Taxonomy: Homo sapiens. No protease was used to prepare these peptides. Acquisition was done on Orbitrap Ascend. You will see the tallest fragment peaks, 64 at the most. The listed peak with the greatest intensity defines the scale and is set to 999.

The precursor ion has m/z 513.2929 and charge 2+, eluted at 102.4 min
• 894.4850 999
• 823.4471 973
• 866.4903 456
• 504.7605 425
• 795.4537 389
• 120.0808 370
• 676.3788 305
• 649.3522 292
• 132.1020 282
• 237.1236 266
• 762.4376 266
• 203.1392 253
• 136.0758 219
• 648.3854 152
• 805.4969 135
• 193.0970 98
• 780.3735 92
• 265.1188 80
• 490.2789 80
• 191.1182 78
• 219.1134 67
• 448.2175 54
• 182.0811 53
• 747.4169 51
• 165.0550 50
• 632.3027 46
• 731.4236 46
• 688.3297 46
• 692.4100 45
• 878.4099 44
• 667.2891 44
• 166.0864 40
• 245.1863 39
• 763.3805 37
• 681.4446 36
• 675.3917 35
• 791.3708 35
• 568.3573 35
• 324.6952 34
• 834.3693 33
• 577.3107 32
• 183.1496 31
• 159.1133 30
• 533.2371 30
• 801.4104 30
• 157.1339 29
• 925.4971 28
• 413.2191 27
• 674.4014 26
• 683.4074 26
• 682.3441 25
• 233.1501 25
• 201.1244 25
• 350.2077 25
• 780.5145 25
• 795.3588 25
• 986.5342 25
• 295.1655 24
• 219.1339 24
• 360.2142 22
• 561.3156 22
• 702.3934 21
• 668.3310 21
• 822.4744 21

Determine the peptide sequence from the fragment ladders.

The precursor at m/z 513.2929, charge 2+, has a neutral mass of 1024.571 Da.

Take water plus a proton (19.018) as the start and read the y series from the C-terminus:
y1 132.1020: +113.0842 = L/I
y2 203.1392: +71.0372 = A
y3 350.2077: +147.0685 = F
y(n) 692.4100: +342.2023 = unidentified residues
y(n) 805.4969: +113.0869 = L/I
Gap between the last y ion and the whole peptide (MH+): 220.08 = possibly G + Y

b ladder, read from the N-terminal end, beginning with a proton (1.007):
b(n) 490.2789: +489.2716 = unidentified residues
b(n) 577.3107: +87.0318 = S
b(n) 676.3788: +99.0681 = V
b(n) 823.4471: +147.0683 = F
b(n) 894.4850: +71.0379 = A
Difference between MH+ less water and the last b ion: 113.08 = L/I

b 490.2789 plus y 692.4100 differs from the neutral mass plus two protons by 156.10 = R

So far the sequence reads {220.08}LRSVFAL, with masses in place of the unread parts. Each L may be isoleucine.

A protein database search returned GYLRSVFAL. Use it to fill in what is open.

The gap of 220.08 is GY, calculated 220.085.
Calculated mass 1024.571 Da; observed 1024.571 Da.

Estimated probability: 99%
Fragment assignments: 132.1020: y1, 203.1392: y2, 350.2077: y3, 692.4100: y6, 805.4969: y7, 490.2789: b4, 577.3107: b5, 676.3788: b6, 823.4471: b7, 894.4850: b8, 674.4014: y6-H2O, 193.0970: a2, 648.3854: a6, 795.4537: a7, 866.4903: a8, 191.1182: internal FA-CO, 219.1134: internal FA, 120.0808: imm F, 136.0758: imm Y